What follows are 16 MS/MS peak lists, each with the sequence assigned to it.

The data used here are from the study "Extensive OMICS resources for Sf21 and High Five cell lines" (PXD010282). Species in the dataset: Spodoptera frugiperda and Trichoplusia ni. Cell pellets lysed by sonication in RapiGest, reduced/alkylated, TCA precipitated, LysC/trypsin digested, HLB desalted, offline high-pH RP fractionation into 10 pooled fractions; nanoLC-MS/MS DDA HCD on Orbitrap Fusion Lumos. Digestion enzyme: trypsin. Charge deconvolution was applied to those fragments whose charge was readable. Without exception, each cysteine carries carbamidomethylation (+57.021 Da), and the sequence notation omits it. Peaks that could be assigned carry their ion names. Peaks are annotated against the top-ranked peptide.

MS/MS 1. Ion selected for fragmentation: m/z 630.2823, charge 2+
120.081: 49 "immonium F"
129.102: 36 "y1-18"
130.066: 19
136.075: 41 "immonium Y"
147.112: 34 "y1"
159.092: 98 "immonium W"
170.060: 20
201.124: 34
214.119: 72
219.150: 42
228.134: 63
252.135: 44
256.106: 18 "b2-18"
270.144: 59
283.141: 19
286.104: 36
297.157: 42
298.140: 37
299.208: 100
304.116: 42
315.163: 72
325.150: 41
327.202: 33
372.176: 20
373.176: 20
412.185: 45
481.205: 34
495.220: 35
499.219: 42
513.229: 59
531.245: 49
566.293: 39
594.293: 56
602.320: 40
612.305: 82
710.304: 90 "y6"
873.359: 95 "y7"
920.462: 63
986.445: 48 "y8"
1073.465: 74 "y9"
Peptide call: WSLYGFDEDK
ID confidence: 99%
Calculated monoisotopic mass: 1258.5506 Da
Cleavages seen: 5 of 9
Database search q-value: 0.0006
Organism: Trichoplusia ni

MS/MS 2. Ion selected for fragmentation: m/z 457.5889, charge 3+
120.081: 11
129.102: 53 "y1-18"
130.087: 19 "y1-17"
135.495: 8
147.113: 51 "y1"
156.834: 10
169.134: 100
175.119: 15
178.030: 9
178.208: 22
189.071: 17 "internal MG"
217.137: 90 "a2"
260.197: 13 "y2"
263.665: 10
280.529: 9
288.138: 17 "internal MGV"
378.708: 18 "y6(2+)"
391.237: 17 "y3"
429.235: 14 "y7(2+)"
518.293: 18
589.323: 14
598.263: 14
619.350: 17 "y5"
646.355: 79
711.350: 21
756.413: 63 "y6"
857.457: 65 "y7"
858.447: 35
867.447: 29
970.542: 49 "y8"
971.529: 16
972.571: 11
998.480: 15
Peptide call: IMGVLTHLDMIK
ID confidence: 99%
Calculated monoisotopic mass: 1369.7462 Da
Cleavages seen: 7 of 11
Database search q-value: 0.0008

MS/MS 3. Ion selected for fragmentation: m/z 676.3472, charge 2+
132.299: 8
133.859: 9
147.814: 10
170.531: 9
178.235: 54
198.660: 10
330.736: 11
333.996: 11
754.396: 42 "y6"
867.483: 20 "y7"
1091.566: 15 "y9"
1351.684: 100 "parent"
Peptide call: YPSHIHQSLNR
ID confidence: 90%
Calculated monoisotopic mass: 1350.6793 Da
Cleavages seen: 3 of 10
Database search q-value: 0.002
Organism: Trichoplusia ni

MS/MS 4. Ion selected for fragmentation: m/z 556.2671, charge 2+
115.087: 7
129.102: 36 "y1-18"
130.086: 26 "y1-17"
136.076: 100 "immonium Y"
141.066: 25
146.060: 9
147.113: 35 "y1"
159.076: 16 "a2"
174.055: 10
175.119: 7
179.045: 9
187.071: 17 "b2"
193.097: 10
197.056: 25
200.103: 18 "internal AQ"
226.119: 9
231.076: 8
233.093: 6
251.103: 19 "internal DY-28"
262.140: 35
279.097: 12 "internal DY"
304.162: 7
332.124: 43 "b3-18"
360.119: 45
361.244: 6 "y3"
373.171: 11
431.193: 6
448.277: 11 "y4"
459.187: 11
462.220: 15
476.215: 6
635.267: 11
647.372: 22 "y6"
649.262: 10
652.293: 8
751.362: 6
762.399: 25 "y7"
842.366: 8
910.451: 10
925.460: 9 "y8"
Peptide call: ADYDAQSTLK
ID confidence: 99%
Calculated monoisotopic mass: 1110.5193 Da
Cleavages seen: 6 of 9
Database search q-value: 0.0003

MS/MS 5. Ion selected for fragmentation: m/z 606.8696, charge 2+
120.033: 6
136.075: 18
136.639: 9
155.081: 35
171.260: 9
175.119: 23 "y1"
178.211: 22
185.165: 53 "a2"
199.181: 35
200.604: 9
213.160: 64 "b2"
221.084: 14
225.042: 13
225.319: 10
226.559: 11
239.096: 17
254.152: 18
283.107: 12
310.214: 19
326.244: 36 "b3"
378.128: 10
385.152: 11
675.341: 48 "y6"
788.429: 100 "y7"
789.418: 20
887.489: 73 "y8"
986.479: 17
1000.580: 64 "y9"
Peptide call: VLLVLANSLDR
ID confidence: 99%
Calculated monoisotopic mass: 1211.7238 Da
Cleavages seen: 5 of 10
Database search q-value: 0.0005
Organism: Trichoplusia ni

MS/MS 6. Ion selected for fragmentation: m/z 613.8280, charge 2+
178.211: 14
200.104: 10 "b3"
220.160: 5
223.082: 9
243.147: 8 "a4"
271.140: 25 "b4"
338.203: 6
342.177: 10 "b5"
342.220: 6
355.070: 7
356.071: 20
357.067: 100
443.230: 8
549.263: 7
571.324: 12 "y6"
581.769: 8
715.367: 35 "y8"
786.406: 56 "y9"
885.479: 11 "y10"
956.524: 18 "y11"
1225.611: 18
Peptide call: AAGAAVAGSPGQAAK
ID confidence: 90%
Calculated monoisotopic mass: 1225.6415 Da
Cleavages seen: 6 of 14
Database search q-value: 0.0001
Organism: Trichoplusia ni

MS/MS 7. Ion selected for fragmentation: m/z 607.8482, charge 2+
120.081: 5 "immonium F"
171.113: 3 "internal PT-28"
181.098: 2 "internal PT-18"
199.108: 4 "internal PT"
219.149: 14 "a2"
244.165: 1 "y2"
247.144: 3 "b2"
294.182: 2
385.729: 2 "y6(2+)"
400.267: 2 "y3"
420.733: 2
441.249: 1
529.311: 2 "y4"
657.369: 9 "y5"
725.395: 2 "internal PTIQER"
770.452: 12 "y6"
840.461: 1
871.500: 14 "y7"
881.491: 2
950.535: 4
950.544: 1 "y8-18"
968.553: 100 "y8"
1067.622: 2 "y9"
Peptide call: FVPTIQERPK
ID confidence: 99%
Calculated monoisotopic mass: 1213.6819 Da
Cleavages seen: 8 of 9
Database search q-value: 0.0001

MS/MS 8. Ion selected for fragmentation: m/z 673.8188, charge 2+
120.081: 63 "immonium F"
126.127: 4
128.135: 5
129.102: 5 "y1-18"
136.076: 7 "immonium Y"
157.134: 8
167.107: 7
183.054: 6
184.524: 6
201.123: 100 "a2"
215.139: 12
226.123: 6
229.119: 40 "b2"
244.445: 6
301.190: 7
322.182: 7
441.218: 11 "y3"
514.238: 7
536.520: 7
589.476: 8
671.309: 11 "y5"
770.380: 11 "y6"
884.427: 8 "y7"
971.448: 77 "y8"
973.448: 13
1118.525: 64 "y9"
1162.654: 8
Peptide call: DLFSNVTEYMK
ID confidence: 99%
Calculated monoisotopic mass: 1345.6224 Da
Cleavages seen: 6 of 10
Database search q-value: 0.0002
Organism: Trichoplusia ni

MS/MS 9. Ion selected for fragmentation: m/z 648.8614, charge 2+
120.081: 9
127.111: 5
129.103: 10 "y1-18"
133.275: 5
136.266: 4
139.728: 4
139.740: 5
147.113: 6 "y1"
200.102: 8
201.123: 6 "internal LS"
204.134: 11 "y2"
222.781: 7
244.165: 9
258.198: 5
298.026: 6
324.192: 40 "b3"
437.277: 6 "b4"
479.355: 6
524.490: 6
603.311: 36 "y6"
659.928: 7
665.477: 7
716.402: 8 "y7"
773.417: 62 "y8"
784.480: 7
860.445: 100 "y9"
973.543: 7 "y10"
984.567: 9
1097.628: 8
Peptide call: [-17.0265]-QLVLSGLGDQVGK
ID confidence: 99%
Calculated monoisotopic mass: 1295.7085 Da
Cleavages seen: 7 of 12
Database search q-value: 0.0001

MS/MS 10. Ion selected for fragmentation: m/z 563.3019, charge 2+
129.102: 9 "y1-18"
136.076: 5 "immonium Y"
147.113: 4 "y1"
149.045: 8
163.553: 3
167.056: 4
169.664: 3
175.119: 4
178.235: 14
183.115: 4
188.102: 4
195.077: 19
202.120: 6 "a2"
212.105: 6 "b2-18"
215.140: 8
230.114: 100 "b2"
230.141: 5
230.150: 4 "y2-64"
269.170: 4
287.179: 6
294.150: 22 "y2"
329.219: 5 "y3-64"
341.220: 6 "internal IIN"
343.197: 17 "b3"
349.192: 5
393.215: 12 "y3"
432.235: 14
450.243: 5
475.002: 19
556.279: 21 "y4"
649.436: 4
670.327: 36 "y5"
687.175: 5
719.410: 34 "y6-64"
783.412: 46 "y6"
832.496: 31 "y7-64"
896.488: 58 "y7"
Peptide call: TQIINYVM[+15.9949]K
ID confidence: 99%
Calculated monoisotopic mass: 1124.5900 Da
Cleavages seen: 7 of 8
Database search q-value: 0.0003
Organism: Trichoplusia ni

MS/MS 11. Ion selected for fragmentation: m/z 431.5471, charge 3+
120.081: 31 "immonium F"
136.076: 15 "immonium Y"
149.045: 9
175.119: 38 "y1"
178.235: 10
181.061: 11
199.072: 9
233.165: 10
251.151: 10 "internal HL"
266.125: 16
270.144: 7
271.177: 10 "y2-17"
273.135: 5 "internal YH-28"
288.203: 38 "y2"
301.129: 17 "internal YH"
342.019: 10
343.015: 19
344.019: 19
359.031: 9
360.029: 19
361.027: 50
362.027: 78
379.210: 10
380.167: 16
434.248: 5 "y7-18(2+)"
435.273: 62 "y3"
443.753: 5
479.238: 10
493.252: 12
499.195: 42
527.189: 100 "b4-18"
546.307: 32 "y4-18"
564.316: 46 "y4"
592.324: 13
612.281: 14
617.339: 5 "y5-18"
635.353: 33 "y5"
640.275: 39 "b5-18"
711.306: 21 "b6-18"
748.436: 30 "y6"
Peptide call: EDYHLAEFIR
ID confidence: 99%
Calculated monoisotopic mass: 1291.6197 Da
Cleavages seen: 6 of 9
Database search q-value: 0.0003
Organism: Trichoplusia ni

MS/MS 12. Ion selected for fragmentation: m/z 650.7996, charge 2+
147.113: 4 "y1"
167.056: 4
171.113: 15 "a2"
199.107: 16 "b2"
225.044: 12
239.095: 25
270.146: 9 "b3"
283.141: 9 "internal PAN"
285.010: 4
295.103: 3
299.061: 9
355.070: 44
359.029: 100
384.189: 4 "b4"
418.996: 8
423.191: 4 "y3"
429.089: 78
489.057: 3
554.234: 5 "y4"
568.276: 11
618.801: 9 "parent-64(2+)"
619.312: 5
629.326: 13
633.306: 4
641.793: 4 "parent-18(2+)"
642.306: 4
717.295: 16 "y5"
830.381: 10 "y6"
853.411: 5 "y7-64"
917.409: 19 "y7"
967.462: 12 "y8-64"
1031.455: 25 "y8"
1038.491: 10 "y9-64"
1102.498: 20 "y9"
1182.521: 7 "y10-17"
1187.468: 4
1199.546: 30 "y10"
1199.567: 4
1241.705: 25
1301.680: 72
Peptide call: TPANSLYMM[+15.9949]EK
ID confidence: 98%
Calculated monoisotopic mass: 1299.5839 Da
Cleavages seen: 9 of 10
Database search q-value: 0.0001

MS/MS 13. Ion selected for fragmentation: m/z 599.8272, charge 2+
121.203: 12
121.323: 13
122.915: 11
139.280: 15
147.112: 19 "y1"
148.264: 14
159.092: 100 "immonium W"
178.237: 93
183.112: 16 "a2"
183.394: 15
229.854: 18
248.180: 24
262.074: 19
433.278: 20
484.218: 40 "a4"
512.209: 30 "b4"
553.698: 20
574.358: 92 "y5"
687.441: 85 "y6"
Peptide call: [-17.0265]-QVDWLTNVLK
ID confidence: 90%
Calculated monoisotopic mass: 1197.6394 Da
Cleavages seen: 3 of 9
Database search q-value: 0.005

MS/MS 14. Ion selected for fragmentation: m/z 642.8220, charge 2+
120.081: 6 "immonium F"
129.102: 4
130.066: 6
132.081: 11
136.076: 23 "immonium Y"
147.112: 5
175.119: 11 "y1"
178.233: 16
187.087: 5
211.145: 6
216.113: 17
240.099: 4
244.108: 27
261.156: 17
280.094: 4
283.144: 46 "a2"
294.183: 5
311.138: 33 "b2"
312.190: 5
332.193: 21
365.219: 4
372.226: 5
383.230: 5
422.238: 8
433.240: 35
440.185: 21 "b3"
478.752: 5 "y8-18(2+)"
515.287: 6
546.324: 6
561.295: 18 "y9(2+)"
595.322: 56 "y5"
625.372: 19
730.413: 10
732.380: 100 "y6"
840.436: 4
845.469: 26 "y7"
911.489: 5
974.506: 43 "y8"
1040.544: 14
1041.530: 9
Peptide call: YFEIHSAVYR
ID confidence: 99%
Calculated monoisotopic mass: 1283.6299 Da
Cleavages seen: 6 of 9
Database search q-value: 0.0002
Organism: Trichoplusia ni

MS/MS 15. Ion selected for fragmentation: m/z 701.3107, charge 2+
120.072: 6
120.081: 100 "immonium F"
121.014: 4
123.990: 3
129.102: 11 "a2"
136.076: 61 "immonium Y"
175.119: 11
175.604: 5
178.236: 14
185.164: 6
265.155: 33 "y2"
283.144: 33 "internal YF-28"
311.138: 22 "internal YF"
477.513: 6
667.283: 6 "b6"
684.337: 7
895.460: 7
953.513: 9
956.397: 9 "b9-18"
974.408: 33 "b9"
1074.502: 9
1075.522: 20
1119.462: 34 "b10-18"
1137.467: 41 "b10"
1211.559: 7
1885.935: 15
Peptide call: GVM[+15.9949]PHEYGSYFV
ID confidence: 90%
Calculated monoisotopic mass: 1400.6071 Da
Cleavages seen: 3 of 11
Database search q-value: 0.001

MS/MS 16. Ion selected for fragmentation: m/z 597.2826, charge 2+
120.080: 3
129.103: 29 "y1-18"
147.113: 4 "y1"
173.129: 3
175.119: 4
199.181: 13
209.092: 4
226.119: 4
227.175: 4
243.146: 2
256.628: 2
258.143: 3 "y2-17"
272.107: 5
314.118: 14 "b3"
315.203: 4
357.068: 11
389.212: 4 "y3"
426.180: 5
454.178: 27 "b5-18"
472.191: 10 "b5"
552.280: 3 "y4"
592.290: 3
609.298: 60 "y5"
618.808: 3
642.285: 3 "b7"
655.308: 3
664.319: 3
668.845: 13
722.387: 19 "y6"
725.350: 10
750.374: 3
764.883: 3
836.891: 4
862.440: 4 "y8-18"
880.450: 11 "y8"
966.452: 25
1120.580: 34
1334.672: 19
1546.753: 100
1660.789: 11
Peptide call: [-17.0265]-QAMGTIGYNQK
ID confidence: 99%
Calculated monoisotopic mass: 1192.5547 Da
Cleavages seen: 6 of 10
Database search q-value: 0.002